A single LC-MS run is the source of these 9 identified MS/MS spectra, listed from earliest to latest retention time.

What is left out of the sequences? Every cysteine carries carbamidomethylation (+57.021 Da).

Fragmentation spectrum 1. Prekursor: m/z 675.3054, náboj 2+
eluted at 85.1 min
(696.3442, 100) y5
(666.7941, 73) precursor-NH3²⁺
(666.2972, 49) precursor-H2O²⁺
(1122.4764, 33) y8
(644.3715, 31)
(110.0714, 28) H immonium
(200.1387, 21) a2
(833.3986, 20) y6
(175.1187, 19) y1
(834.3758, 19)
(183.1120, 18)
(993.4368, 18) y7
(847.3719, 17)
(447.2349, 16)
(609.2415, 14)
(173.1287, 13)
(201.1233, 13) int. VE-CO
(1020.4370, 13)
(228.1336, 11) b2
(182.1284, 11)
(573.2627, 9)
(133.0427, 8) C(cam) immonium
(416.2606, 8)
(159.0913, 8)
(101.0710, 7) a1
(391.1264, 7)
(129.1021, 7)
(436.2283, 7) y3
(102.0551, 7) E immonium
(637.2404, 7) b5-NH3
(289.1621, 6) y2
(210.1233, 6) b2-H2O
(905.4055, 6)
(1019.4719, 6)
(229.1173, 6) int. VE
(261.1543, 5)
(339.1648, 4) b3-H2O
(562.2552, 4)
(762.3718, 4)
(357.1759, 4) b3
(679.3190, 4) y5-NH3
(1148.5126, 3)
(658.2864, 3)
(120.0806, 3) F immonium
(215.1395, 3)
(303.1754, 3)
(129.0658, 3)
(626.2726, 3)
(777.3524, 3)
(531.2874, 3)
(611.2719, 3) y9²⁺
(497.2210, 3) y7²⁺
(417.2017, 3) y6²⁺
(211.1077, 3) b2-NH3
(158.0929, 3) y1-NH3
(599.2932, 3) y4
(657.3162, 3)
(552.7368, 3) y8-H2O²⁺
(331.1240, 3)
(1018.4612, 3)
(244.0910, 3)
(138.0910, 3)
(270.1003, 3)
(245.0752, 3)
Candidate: QVECHPYFNR (confident)
Theoretical neutral mass: 1348.5983 Da | Share of listed intensity explained: 64% | Bond coverage: 9 of 9 | Precursor neutral mass: 1348.596 Da | Order not shown by the fragments: none

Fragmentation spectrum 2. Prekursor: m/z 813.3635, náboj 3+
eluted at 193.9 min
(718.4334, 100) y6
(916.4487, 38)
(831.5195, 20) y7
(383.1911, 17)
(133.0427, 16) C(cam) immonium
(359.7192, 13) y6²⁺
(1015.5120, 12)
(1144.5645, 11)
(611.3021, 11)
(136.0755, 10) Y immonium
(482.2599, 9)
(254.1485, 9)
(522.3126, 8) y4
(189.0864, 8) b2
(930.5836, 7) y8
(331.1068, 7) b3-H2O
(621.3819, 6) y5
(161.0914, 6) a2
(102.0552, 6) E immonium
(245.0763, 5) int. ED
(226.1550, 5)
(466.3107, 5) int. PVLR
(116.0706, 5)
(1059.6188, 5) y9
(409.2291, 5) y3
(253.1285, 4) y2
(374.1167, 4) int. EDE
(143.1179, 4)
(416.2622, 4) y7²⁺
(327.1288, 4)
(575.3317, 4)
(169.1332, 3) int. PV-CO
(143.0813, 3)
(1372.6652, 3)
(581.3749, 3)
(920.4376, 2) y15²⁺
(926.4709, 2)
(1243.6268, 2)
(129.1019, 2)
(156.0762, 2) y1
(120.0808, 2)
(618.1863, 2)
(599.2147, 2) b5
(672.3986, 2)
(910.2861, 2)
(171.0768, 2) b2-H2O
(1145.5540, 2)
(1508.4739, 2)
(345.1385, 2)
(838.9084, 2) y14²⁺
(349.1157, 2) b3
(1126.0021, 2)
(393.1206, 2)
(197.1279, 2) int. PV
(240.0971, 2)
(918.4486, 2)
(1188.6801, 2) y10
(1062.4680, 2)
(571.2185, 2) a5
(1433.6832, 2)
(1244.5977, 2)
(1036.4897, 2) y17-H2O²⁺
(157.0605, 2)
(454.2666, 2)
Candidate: STCSYYEDEDEEVLPVLRPH (confident)
Theoretical neutral mass: 2437.0744 Da | Share of listed intensity explained: 60% | Bond coverage: 14 of 19 | Precursor neutral mass: 2437.069 Da | Order not shown by the fragments: S1-T2, S4-Y5, E7-D10

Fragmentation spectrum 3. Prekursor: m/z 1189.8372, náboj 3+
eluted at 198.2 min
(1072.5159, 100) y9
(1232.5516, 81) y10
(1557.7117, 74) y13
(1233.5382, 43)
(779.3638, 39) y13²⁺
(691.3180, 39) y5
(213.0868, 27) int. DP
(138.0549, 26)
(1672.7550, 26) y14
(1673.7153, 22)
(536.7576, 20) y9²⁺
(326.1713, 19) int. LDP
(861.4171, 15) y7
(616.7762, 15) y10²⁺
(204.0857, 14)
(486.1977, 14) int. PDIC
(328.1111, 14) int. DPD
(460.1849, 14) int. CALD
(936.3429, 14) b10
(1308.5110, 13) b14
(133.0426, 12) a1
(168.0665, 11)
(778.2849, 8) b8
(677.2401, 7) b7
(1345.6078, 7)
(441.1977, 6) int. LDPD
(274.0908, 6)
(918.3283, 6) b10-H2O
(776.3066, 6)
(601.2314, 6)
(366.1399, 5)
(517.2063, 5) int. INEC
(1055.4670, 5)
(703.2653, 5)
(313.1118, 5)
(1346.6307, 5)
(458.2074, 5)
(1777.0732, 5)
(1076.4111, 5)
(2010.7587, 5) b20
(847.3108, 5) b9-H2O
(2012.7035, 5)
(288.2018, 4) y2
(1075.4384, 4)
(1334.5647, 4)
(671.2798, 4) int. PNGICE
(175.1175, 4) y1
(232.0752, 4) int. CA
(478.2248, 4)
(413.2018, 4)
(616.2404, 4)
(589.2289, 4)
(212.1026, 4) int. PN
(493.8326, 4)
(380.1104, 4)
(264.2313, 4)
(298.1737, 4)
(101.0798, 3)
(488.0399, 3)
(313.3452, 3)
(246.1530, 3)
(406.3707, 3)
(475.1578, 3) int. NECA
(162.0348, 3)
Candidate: CSSGPGMTSAGSDINECALDPDICPNGICENLR (fairly confident)
Theoretical neutral mass: 3566.4840 Da | Share of listed intensity explained: 71% | Bond coverage: 12 of 32 | Precursor neutral mass: 3566.490 Da | Order not shown by the fragments: C1-M7, S9-A10, G11-I14, N15-L19, P21-I23, P25-N26, G27-I28, C29-N31

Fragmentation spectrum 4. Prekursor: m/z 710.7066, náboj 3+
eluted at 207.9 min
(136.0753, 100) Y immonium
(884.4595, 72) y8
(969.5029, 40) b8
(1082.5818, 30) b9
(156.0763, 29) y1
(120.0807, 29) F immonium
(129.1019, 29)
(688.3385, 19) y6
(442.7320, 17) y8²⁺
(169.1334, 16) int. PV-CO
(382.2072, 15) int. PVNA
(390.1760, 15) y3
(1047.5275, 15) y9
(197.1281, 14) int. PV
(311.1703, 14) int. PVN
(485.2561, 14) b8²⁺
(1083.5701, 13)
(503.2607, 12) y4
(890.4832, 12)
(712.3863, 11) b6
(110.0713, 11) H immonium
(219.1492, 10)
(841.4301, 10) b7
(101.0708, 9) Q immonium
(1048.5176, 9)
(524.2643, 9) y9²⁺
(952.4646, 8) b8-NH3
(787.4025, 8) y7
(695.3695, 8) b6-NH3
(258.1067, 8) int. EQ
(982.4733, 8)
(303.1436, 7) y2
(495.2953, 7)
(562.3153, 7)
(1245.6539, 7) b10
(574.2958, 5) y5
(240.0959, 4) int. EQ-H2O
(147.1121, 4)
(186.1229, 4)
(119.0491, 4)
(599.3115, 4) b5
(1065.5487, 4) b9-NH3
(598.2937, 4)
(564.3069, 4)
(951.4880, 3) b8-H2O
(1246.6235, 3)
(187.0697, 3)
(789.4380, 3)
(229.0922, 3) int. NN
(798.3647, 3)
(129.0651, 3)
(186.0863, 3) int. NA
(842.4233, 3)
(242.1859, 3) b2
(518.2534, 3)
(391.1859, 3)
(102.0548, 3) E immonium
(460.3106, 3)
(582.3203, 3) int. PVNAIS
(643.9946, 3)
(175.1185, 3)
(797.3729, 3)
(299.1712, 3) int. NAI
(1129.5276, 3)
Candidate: LKENNIEQIYPVNAISFH at M+1 (fairly confident)
Theoretical neutral mass: 2128.0953 Da | Share of listed intensity explained: 79% | Bond coverage: 14 of 17 | Precursor neutral mass: 2129.098 Da (M+1 peak) | Order not shown by the fragments: L1-K2, E3-N5

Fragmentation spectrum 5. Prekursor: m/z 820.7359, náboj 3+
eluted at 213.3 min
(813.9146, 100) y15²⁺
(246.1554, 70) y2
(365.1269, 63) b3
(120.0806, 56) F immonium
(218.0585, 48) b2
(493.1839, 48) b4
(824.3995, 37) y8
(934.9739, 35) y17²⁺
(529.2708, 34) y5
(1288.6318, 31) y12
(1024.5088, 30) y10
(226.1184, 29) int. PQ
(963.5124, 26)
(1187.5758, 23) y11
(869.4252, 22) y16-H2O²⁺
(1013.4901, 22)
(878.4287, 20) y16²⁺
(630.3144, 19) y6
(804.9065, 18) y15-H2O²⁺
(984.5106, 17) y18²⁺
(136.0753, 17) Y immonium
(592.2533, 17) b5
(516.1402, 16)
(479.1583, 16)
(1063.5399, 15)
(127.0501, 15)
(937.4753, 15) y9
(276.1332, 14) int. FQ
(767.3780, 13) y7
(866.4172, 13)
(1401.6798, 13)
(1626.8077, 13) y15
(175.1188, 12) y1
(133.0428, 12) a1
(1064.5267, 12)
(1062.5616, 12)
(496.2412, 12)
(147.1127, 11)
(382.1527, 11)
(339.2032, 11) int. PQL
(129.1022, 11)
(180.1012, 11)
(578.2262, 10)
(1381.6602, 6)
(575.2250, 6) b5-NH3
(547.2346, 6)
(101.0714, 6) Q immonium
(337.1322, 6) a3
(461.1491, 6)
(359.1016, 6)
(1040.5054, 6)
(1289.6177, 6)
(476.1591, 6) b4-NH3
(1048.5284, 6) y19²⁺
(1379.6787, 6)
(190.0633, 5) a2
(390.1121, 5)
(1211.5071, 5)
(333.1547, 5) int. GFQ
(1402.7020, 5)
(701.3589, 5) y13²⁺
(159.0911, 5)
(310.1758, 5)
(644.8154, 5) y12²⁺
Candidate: CGFQVLEPQLTYSIGHTPADAR (confident)
Theoretical neutral mass: 2459.1903 Da | Share of listed intensity explained: 75% | Bond coverage: 17 of 21 | Precursor neutral mass: 2459.186 Da | Order not shown by the fragments: C1-G2, P8-Q9, P18-D20

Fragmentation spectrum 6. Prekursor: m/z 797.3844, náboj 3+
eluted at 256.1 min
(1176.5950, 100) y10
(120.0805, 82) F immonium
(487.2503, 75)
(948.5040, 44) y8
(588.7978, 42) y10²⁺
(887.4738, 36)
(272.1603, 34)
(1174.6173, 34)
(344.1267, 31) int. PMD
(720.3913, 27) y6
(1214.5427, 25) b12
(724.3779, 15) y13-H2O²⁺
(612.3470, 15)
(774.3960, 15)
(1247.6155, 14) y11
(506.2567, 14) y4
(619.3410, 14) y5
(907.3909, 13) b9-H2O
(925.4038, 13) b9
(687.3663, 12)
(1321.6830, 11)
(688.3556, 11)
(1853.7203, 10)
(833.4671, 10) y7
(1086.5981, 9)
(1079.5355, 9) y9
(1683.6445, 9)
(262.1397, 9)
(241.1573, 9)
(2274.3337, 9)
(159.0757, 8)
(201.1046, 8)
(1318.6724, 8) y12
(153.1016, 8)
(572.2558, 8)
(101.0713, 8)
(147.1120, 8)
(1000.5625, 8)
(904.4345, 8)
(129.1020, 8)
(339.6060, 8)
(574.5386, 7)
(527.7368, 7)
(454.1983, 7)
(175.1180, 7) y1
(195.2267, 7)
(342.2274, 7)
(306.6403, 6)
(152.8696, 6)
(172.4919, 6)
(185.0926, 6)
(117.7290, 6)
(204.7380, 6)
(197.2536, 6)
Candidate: N(+0.98)CGPPPTLSFAAPMDITLTETR (confident)
Theoretical neutral mass: 2389.1294 Da | Share of listed intensity explained: 51% | Bond coverage: 11 of 21 | Precursor neutral mass: 2389.131 Da | Order not shown by the fragments: N1-S9, T19-T21

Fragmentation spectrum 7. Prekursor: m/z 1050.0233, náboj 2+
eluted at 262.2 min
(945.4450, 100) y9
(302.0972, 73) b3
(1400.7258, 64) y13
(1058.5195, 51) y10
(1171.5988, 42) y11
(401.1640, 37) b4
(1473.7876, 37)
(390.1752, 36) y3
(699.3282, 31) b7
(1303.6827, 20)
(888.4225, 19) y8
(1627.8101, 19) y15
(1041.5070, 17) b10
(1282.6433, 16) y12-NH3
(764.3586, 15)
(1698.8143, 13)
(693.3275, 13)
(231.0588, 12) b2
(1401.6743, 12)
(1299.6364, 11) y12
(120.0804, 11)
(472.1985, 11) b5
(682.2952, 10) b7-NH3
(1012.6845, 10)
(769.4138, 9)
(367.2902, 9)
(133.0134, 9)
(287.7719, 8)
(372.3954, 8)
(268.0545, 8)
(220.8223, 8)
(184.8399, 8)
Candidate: DDAVANLTQLIGGAQELHAY (confident)
Theoretical neutral mass: 2098.0331 Da | Share of listed intensity explained: 74% | Bond coverage: 11 of 19 | Precursor neutral mass: 2098.032 Da | Order not shown by the fragments: N6-L7, G13-L17, H18-Y20

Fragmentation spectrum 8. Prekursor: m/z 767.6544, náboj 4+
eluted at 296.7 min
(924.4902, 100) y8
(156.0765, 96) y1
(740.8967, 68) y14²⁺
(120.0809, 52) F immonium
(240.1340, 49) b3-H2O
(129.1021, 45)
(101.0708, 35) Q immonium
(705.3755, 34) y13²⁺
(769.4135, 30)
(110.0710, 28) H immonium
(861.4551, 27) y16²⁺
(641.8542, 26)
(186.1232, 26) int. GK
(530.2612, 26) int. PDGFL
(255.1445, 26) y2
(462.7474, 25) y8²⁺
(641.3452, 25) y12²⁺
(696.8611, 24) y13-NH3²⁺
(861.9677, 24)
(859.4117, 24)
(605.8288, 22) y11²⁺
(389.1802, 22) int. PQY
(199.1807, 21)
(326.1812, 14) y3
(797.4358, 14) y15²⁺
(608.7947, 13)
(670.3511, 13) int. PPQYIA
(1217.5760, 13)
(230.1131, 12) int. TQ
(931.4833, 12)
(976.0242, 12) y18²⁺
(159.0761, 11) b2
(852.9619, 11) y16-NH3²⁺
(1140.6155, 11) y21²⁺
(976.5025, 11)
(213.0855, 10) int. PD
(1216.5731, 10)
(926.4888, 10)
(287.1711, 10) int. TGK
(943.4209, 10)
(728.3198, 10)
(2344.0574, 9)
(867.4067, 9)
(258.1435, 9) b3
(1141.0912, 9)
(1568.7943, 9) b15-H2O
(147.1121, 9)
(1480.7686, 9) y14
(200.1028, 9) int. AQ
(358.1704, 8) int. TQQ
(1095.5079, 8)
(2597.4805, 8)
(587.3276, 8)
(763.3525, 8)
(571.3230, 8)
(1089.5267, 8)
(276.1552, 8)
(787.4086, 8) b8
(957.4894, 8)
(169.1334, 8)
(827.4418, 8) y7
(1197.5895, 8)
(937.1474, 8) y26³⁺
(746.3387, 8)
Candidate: ASVPDGFLSELTQQLAQATGKPPQYIAVH at M+1 (fairly confident)
Theoretical neutral mass: 3065.5822 Da | Share of listed intensity explained: 70% | Bond coverage: 15 of 28 | Precursor neutral mass: 3066.588 Da (M+1 peak) | Order not shown by the fragments: A1-S2, P4-L8, S9-L11, T12-Q13, T19-K21, P23-I26

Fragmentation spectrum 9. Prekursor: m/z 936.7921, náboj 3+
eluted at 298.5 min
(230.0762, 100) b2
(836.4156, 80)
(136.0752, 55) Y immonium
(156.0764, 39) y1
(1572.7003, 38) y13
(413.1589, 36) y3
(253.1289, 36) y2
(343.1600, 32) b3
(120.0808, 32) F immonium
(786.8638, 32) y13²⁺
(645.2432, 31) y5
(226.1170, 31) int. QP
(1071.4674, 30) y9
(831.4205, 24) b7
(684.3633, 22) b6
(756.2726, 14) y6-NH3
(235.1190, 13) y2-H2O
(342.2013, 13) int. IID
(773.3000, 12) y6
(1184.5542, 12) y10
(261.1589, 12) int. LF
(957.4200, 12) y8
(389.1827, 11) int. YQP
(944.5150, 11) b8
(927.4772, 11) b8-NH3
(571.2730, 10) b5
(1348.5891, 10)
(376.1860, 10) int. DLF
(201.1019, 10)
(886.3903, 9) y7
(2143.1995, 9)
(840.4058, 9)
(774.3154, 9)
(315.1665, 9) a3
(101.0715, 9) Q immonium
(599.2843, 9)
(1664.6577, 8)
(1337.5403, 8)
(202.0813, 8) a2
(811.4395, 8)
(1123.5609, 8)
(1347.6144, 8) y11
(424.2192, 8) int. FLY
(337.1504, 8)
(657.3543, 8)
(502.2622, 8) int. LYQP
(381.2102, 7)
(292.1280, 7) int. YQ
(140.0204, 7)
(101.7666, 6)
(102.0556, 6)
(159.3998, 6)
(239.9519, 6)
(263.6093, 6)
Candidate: DNIIDLFLYQPQYLNAIQTMCPH at M+1 (fairly confident)
Theoretical neutral mass: 2806.3459 Da | Share of listed intensity explained: 76% | Bond coverage: 17 of 22 | Precursor neutral mass: 2807.354 Da (M+1 peak) | Order not shown by the fragments: D1-N2, I4-D5, Y9-Q10, P11-Q12, T19-M20

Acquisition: The biological material was derived from Homo sapiens. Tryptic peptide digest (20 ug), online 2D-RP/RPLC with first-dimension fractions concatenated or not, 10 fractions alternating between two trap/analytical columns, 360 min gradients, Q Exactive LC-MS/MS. Conditions of this sample: fraction: 01. Ions fragmented via HCD.